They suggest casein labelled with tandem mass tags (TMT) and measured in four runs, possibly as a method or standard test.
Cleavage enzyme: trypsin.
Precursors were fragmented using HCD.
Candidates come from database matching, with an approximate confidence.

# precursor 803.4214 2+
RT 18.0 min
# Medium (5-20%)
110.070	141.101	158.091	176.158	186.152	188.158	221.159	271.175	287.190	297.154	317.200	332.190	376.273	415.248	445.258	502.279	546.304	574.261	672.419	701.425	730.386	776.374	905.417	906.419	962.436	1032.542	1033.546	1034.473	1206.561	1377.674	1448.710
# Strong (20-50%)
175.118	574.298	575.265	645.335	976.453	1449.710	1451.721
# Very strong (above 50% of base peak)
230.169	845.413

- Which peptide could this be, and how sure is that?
  (tmt)-SQEAMEGATAILR
Conf.: high

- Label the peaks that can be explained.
  m/z 175.12: y1
m/z 701.43: y7
m/z 1032.54: y10
m/z 317.20: b1
m/z 445.26: b2
m/z 574.30: b3
m/z 645.34: b4
m/z 776.37: b5
m/z 905.42: b6
m/z 962.44: b7
m/z 158.09: y1-17
m/z 271.18: y2-17
m/z 546.30: a3
m/z 230.17: tag ion

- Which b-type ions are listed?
  b1, b2, b3, b4, b5, b6 and b7.

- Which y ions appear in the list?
  y1, y7 and y10.